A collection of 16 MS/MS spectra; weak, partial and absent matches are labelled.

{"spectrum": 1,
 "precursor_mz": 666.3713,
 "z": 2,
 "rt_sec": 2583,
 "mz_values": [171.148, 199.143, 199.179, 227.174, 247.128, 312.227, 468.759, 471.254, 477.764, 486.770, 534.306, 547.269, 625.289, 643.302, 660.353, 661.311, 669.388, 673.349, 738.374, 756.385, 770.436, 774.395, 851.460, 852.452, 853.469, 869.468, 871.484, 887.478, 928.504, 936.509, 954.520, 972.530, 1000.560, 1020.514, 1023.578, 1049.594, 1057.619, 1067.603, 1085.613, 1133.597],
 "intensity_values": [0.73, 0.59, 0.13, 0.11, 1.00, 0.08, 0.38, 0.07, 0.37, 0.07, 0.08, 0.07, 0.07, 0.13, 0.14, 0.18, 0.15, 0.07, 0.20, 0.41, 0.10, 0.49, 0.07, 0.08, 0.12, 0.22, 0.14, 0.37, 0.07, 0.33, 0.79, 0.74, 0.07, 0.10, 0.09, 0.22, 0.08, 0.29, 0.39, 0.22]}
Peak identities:
247.128: y2 +ID
1020.514: y9
1133.597: y10 +I
199.143: b2 +VV
312.227: b3 +I
669.388: b6 +NKD
770.436: b7 +T
871.484: b8 +T
972.530: b9 +T
486.770: b9++
1085.613: b10 +I
853.469: b8-H2O
954.520: b9-H2O
477.764: b9-H2O++
1067.603: b10-H2O
534.306: b10-H2O++
171.148: a2
1057.619: a10
199.179: internal II-CO
227.174: internal II
471.254: internal INKD
Sequence: VVINKDTTTIID, probability 99%
Chemical formula: C58H102N14O21; Error: -4.8 ppm; Bonds covered: 7 of 11; Residues whose order the peaks leave open: N4-D6, I11-D12

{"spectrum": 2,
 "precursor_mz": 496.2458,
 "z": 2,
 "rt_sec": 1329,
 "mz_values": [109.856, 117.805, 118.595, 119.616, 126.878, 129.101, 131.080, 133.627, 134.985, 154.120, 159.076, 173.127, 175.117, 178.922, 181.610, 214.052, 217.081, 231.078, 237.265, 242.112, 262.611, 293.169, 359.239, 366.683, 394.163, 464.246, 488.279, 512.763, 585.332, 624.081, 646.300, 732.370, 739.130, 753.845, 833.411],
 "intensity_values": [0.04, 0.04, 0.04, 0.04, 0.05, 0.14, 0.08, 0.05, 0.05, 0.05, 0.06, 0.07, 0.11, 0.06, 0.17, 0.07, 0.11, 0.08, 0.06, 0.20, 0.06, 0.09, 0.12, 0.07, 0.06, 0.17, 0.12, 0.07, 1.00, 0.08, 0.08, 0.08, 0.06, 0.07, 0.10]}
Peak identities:
175.117: y1 +R
359.239: y3 +AI
488.279: y4 +E
585.332: y5 +P
293.169: y5++
732.370: y6 +M[Oxidation]
366.683: y6++
833.411: y7 +T
159.076: b2 +SA
242.112: b3-H2O
131.080: a2
464.246: precursor-CH4SO++
Sequence: SATM[Oxidation]PEAIR, probability 99%
Chemical formula: C40H70N12O15S; Error: -3.4 ppm; Bonds covered: 6 of 8; Residues whose order the peaks leave open: S1-A2, A7-I8

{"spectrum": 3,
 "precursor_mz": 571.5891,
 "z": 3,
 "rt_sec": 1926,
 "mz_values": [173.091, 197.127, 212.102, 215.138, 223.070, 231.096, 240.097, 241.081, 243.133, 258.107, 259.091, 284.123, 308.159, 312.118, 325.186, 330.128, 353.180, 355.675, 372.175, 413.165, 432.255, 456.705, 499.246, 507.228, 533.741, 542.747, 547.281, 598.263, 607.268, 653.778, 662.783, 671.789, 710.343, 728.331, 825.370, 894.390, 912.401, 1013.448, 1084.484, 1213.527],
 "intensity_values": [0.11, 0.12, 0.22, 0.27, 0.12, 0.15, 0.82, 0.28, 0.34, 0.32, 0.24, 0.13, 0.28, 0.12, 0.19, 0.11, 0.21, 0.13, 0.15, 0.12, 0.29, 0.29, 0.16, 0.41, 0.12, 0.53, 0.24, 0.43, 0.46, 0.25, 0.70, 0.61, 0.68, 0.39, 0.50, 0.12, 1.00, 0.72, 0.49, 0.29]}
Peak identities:
432.255: y3 +REK
547.281: y4 +D
710.343: y5 +Y
355.675: y5++
825.370: y6 +D
912.401: y7 +S
456.705: y7++
1013.448: y8 +T
507.228: y8++
1084.484: y9 +A
542.747: y9++
1213.527: y10 +E
607.268: y10++
671.789: y11++ +E
728.331: y12++ +I
258.107: b2 +Q[Deamidated]Q
894.390: y7-H2O
533.741: y9-H2O++
598.263: y10-H2O++
662.783: y11-H2O++
240.097: b2-H2O
241.081: b2-NH3
353.180: b3-H2O
173.091: internal AT
215.138: internal IE-CO
231.096: internal EE-CO
243.133: internal IE
259.091: internal EE
312.118: internal EEA-H2O
330.128: internal EEA
372.175: internal IEE
Sequence: Q[Deamidated]QIEEATSDYDREK, probability 80% / QQ[Deamidated]IEEATSDYDREK, probability 20%
These differ only in where the modification sits.

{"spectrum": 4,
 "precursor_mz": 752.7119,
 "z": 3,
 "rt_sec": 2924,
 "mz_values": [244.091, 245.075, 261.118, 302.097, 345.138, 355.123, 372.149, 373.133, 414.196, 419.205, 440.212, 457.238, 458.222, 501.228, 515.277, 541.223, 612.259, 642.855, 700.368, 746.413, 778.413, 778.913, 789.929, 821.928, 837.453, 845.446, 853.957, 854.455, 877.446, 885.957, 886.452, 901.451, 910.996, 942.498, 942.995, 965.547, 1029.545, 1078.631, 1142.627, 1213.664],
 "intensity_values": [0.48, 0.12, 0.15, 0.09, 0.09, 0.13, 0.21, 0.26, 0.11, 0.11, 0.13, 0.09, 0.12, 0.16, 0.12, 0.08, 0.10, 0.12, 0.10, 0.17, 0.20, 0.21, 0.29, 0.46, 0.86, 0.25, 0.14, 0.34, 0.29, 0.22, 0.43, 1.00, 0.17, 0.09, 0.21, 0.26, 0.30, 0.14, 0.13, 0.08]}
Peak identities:
419.205: y3 +PM[Oxidation]R
901.451: y8
1029.545: y9 +K
515.277: y9++
1142.627: y10 +I
1213.664: y11 +A
642.855: y12++ +A
700.368: y13++ +D
778.413: y15++ +GV
821.928: y16++ +S
885.957: y17++ +Q
942.498: y18++ +I
244.091: b3 +AGD
373.133: b4 +Q[Deamidated]
837.453: y8-CH4SO
965.547: y9-CH4SO
1078.631: y10-CH4SO
746.413: y15-CH4SO++
789.929: y16-CH4SO++
853.957: y17-CH4SO++
877.446: y17-NH3++
355.123: b4-H2O
345.138: a4
245.075: internal DQ[Deamidated]
302.097: internal GDQ[Deamidated]
458.222: internal Q[Deamidated]IQS
778.913: y15++ iso1
886.452: y17++ iso1
Sequence: AGDQ[Deamidated]IQSGVDAAIKPGNTLPM[Oxidation]R, probability 55% / AGDQIQ[Deamidated]SGVDAAIKPGNTLPM[Oxidation]R, probability 30% / AGDQIQSGVDAAIKPGNTLPM[Oxidation]R via the M+1 peak, probability 5%

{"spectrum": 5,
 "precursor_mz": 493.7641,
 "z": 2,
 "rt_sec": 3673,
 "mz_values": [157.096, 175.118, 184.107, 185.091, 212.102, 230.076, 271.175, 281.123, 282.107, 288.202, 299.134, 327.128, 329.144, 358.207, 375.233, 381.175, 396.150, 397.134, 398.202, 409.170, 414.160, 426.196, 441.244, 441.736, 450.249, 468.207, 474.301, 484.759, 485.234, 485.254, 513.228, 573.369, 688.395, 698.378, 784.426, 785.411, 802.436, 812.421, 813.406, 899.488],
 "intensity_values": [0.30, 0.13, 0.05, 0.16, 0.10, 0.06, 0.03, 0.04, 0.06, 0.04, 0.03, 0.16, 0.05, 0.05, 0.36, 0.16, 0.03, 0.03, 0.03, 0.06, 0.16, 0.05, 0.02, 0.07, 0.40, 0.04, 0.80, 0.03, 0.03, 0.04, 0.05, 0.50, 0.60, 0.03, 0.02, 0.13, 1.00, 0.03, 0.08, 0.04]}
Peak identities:
175.118: y1 +R
288.202: y2 +I
375.233: y3 +S
474.301: y4 +V
573.369: y5 +V
688.395: y6 +D
802.436: y7 +N
899.488: y8 +P
450.249: y8++
185.091: b2 +SP
299.134: b3 +N
414.160: b4 +D
513.228: b5 +V
271.175: y2-NH3
358.207: y3-NH3
784.426: y7-H2O
785.411: y7-NH3
441.244: y8-H2O++
441.736: y8-NH3++
281.123: b3-H2O
282.107: b3-NH3
396.150: b4-H2O
397.134: b4-NH3
157.096: a2
485.234: a5
484.759: precursor-H2O++
485.254: precursor-NH3++
184.107: internal PN-CO
212.102: internal PN
230.076: internal ND
327.128: internal PND
329.144: internal NDV
426.196: internal PNDV
Sequence: SPNDVVSIR, probability 99%
Chemical formula: C41H71N13O15; Error: -5.7 ppm; Bonds covered: 8 of 8; Residues whose order the peaks leave open: none

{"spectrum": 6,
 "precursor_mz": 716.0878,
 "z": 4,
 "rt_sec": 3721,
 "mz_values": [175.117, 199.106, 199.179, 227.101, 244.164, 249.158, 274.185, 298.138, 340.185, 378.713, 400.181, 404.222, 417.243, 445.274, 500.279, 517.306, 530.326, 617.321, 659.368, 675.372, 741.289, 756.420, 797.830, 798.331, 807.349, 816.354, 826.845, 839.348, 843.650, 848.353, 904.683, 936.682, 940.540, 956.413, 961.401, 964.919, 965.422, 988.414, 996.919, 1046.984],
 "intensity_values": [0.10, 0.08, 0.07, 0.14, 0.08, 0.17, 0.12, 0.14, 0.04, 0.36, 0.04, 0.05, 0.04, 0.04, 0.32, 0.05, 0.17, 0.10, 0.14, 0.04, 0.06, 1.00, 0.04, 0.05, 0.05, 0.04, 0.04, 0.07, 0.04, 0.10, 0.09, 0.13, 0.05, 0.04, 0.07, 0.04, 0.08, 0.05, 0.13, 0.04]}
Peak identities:
175.117: y1 +R
417.243: y3 +LE
530.326: y4 +L
659.368: y5 +E
756.420: y6 +P
378.713: y6++
940.540: y8 +AI
741.289: b13++
797.830: b14++ +L
848.353: b15++ +T
961.401: b17++ +PE
996.919: b18++ +A
839.348: b15-H2O++
988.414: b18-NH3++
199.106: internal TP
227.101: internal PE
298.138: internal PEA
340.185: internal IPE
798.331: b14++ iso1
Sequence: GPNM[Oxidation]M[Oxidation]IDEDTHAHLTPEAIPELLER, probability 30%

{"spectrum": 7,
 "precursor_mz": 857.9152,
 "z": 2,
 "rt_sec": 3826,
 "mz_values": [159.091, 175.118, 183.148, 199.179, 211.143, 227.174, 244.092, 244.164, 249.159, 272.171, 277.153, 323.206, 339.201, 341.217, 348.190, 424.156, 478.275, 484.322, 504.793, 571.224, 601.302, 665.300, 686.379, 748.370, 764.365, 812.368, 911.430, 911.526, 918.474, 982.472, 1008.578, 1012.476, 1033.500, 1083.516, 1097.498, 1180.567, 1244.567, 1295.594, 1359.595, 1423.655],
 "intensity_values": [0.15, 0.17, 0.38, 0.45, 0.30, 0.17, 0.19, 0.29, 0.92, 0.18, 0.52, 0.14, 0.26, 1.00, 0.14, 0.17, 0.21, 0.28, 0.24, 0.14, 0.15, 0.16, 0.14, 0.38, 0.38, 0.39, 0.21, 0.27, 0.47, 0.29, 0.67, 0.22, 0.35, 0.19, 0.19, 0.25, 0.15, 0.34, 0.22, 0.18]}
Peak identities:
175.118: y1 +R
665.300: y5
812.368: y6 +F
982.472: y8 +GI
1097.498: y9 +D
1244.567: y10 +F
1359.595: y11 +D
227.174: b2 +LI
601.302: y5-CH4SO
748.370: y6-CH4SO
918.474: y8-CH4SO
1033.500: y9-CH4SO
1180.567: y10-CH4SO
1295.594: y11-CH4SO
1423.655: y12-CH4SO
199.179: a2
Sequence: LIQDFDGIFNQTM[Oxidation]R via the M+1 peak, probability 99%
Chemical formula: C75H116N20O24S; Bonds covered: 8 of 13; Residues whose order the peaks leave open: G7-I8, N10-M13

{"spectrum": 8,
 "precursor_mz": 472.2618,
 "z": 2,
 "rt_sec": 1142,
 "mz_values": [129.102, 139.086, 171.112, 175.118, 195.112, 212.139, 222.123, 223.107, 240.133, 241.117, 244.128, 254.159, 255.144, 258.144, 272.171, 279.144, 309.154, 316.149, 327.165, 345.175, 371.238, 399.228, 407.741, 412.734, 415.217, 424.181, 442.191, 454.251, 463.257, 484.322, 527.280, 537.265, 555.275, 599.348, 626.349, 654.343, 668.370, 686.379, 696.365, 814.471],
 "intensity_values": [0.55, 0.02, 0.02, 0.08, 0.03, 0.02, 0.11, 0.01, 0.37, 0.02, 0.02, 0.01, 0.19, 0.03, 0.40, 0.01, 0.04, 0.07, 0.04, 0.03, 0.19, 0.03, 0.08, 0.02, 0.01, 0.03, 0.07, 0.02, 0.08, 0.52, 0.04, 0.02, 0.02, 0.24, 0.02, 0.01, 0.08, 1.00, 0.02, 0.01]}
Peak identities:
175.118: y1 +R
371.238: y3 +LT[Dehydrated]
599.348: y5 +VE
814.471: y7 +KS
407.741: y7++
258.144: b2 +EK
345.175: b3 +S
399.228: y7-NH3++
240.133: b2-H2O
241.117: b2-NH3
327.165: b3-H2O
555.275: b5-H2O
463.257: precursor-H2O++
316.149: internal SVE
Sequence: EKSVELT[Dehydrated]R, probability 80% / EKSVE[Dehydrated]LTR, probability 10%
These differ only in where the modification sits.

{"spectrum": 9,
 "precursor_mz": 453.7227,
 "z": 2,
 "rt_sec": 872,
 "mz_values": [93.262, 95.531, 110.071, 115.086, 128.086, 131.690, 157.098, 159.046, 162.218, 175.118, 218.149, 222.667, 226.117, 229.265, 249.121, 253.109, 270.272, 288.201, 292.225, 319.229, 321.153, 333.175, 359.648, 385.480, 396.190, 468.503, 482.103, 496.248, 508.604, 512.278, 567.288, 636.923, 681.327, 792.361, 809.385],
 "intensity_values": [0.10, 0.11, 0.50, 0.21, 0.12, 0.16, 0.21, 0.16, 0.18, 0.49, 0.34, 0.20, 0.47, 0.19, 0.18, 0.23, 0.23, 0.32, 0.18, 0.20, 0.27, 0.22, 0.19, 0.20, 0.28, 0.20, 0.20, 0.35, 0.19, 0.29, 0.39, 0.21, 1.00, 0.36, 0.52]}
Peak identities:
175.118: y1 +R
496.248: y4 +SAY
567.288: y5 +A
681.327: y6 +N
809.385: y7 +Q
226.117: b2 +PQ
321.153: y2-NH3
792.361: y7-NH3
396.190: y7-H2O++
Sequence: PQNASAYR, probability 99%
Chemical formula: C38H59N13O13; Error: -5.2 ppm; Bonds covered: 5 of 7; Residues whose order the peaks leave open: S5-Y7

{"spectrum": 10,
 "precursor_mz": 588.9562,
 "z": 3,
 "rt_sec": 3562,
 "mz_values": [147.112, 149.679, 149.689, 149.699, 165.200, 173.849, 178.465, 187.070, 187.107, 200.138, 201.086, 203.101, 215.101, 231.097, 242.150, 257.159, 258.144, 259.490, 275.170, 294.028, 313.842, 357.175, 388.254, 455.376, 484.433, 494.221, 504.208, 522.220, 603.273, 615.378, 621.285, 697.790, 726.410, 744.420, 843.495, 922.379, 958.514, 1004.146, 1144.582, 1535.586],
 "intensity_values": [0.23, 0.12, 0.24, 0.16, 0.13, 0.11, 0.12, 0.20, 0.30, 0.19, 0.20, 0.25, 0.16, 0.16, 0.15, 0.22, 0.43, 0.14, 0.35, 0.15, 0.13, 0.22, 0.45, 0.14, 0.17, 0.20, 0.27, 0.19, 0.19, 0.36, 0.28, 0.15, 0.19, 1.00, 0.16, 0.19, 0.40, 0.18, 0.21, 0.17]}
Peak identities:
147.112: y1 +K
275.170: y2 +Q
388.254: y3 +I
615.378: y5 +NI
744.420: y6 +E
843.495: y7 +V
958.514: y8 +D
1144.582: y10 +GE
231.097: b2 +TE
522.220: b5 +AGY
621.285: b6 +V
922.379: b9 +GED
257.159: y2-H2O
258.144: y2-NH3
726.410: y6-H2O
504.208: b5-H2O
603.273: b6-H2O
203.101: a2
494.221: a5
187.070: internal GE
187.107: internal DV-CO
201.086: internal EA
215.101: internal DV
242.150: internal IQ
357.175: internal ENI
Sequence: TEAGYVGEDVENIIQK, probability 99%
Chemical formula: C76H121N19O29; Error: -6.2 ppm; Bonds covered: 10 of 15; Residues whose order the peaks leave open: T1-E2, A3-Y5, G7-E8, N12-I13

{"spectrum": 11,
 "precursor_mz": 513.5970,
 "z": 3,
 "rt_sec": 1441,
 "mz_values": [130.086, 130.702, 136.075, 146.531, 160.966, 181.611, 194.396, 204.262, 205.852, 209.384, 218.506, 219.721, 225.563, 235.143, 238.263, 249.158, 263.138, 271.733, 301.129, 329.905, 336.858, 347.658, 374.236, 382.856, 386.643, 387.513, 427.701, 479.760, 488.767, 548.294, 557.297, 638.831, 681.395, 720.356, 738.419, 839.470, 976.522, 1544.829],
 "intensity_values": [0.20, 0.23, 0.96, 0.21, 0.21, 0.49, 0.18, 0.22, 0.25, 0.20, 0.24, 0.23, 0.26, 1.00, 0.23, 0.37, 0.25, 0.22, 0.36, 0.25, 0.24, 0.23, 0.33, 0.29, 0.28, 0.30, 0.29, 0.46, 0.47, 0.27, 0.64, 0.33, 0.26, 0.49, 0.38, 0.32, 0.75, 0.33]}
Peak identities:
374.236: y4
681.395: y6 +H[Carbamidomethyl]I
738.419: y7 +G
839.470: y8 +T
976.522: y9 +H
488.767: y9++
557.297: y10++ +H
638.831: y11++ +Y
720.356: y12++ +Y
263.138: b2 +VY
130.086: y1-NH3
479.760: y9-H2O++
548.294: y10-H2O++
235.143: a2
301.129: internal YH
136.075: imm. Y
Sequence: VYYHHTGH[Carbamidomethyl]IGGIK, probability 70%

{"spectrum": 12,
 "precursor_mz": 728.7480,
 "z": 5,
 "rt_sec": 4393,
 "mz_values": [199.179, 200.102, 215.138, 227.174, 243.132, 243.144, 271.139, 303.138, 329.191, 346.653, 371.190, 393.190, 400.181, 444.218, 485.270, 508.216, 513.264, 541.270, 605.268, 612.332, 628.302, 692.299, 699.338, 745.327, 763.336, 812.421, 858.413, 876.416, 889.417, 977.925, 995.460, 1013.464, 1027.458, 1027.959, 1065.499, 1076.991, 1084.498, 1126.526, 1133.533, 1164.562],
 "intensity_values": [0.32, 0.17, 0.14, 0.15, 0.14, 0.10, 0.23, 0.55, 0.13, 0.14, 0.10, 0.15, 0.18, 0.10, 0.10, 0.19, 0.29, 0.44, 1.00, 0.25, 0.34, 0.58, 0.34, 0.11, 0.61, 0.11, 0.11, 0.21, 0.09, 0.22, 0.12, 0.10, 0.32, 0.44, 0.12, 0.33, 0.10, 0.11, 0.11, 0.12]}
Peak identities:
393.190: y3 +AM[Oxidation]R
508.216: y4 +D
605.268: y5 +P
303.138: y5++
692.299: y6 +S
346.653: y6++
763.336: y7 +A
876.416: y8 +I
200.102: b3 +AAG
271.139: b4 +A
400.181: b5 +E
513.264: b6 +L
612.332: b7 +V
329.191: y3-CH4SO
444.218: y4-CH4SO
541.270: y5-CH4SO
628.302: y6-CH4SO
699.338: y7-CH4SO
745.327: y7-H2O
812.421: y8-CH4SO
858.413: y8-H2O
243.144: a4
485.270: a6
215.138: internal EL-CO
243.132: internal EL
371.190: internal GAEL
Sequence: AAGAELVGMEDLADQIKKGEM[Dioxidation]NFDVVIASPDAM[Oxidation]R, probability 20% / AAGAELVGM[Dioxidation]EDLADQIKKGEMNFDVVIASPDAM[Oxidation]R, probability 15%
These differ only in where the modification sits.

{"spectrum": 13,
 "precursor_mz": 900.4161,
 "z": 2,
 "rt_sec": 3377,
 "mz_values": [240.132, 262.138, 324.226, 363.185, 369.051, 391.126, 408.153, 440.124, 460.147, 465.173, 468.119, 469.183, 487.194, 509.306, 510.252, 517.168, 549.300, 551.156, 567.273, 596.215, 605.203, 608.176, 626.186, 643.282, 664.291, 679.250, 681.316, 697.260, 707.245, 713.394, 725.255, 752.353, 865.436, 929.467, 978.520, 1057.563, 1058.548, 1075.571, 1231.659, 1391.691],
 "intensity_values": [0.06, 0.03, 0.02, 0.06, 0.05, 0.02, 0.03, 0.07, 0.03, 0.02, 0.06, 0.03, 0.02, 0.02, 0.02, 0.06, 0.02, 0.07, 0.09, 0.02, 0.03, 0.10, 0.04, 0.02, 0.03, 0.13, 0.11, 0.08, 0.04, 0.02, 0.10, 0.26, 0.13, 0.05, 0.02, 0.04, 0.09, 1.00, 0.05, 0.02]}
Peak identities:
262.138: y2 +DK
363.185: y3 +T
510.252: y4 +F
567.273: y5 +G
681.316: y6 +N
752.353: y7 +A
865.436: y8 +I
978.520: y9 +L
1075.571: y10 +P
1231.659: y12 +GV
1391.691: y13 +C[Carbamidomethyl]
626.186: b5
725.255: b6 +V
664.291: y6-NH3
1057.563: y10-H2O
1058.548: y10-NH3
240.132: b2-H2O
391.126: b3-H2O
551.156: b4-H2O
608.176: b5-H2O
707.245: b6-H2O
697.260: a6
324.226: internal PLI
369.051: internal C[Trioxidation]C[Carbamidomethyl]G
440.124: internal KC[Trioxidation]C[Carbamidomethyl]
468.119: internal C[Trioxidation]C[Carbamidomethyl]GV
509.306: internal PLIAN
Sequence: EKC[Trioxidation]C[Carbamidomethyl]GVPLIANGFTDK, probability 90%
Chemical formula: C75H122N20O27S2; Error: -3.0 ppm; Bonds covered: 12 of 15; Residues whose order the peaks leave open: E1-C3, D15-K16

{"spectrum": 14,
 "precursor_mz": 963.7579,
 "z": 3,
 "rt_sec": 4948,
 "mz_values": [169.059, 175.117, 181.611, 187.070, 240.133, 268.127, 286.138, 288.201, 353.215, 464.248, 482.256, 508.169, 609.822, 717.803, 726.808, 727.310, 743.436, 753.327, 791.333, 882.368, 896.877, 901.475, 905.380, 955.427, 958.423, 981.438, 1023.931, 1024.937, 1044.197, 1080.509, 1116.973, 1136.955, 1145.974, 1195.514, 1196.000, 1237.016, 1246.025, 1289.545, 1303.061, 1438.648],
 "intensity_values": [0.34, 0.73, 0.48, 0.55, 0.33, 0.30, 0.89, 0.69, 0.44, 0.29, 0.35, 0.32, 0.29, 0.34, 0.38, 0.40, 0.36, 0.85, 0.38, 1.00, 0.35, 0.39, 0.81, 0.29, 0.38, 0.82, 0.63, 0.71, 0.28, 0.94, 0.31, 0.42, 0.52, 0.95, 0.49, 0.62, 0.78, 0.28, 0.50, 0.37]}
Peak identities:
175.117: y1 +R
753.327: y6
882.368: y7 +E
981.438: y8 +V
1080.509: y9 +V
1023.931: y18++
1145.974: y20++ +ED
1195.514: y21++ +V
1246.025: y22++ +T
187.070: b2 +EG
286.138: b3 +V
1136.955: y20-H2O++
1237.016: y22-H2O++
169.059: b2-H2O
268.127: b3-H2O
482.256: b5-H2O
Sequence: EGVITVEDGTGLQDELDVVEGMQFDR + a calcium ion in place of two protons (+37.947 Da) (site open), probability 40%

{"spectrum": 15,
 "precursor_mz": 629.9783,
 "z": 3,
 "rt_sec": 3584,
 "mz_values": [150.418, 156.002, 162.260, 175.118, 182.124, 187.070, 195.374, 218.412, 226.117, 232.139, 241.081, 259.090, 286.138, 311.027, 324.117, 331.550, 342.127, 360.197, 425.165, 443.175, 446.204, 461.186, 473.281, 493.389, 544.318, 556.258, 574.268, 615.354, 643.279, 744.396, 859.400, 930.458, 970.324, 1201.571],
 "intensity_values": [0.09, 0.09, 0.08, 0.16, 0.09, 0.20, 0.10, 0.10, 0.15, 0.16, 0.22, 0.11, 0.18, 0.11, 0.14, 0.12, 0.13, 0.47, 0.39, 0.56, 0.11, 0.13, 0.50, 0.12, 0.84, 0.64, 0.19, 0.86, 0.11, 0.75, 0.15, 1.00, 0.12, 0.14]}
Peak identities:
175.118: y1 +R
232.139: y2 +G
360.197: y3 +Q
473.281: y4 +I
544.318: y5 +A
615.354: y6 +A
744.396: y7 +E
930.458: y9 +GE
1201.571: y12 +DGV
259.090: b2 +[Acetyl]-DT
461.186: b4 +TT
574.268: b5 +I
859.400: b8 +IDG
241.081: b2-H2O
342.127: b3-H2O
443.175: b4-H2O
556.258: b5-H2O
187.070: internal GE
286.138: internal IDG
Sequence: [Acetyl]-DTTTIIDGVGEEAAIQGR, probability 90%
Chemical formula: C78H130N22O32; Error: -4.8 ppm; Bonds covered: 13 of 17; Residues whose order the peaks leave open: D1-T2, D7-G8, G10-E11

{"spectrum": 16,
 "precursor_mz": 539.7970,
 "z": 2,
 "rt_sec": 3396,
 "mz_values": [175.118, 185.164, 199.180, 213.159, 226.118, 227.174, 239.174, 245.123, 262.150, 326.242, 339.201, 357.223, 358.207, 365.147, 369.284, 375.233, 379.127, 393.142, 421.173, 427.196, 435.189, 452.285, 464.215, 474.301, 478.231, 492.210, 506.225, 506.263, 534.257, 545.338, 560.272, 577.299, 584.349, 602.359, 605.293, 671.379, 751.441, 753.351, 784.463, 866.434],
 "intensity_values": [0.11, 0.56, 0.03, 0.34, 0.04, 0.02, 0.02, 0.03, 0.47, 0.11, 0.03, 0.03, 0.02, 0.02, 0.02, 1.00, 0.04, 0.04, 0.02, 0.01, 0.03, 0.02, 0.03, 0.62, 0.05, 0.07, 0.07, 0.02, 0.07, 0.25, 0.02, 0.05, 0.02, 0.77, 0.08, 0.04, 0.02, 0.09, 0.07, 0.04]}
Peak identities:
175.118: y1 +R
262.150: y2 +S
375.233: y3 +L
474.301: y4 +V
545.338: y5 +A
602.359: y6 +G
753.351: y7 +C[Trioxidation]
866.434: y8 +L
213.159: b2 +VL
326.242: b3 +L
534.257: b5 +C[Trioxidation]G
605.293: b6 +A
245.123: y2-NH3
357.223: y3-H2O
358.207: y3-NH3
584.349: y6-H2O
185.164: a2
506.263: a5
577.299: a6
199.180: internal LL-CO
227.174: internal LL
379.127: internal C[Trioxidation]GAV
393.142: internal LC[Trioxidation]GA
435.189: internal LLC[Trioxidation]G
Sequence: VLLC[Trioxidation]GAVLSR, probability 90%
Chemical formula: C45H83N13O15S; Error: -5.4 ppm; Bonds covered: 8 of 9; Residues whose order the peaks leave open: V1-L2

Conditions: Protease used: trypsin. The peptide ions were fragmented by HCD; the mass spectrometer was Orbitrap Fusion Lumos.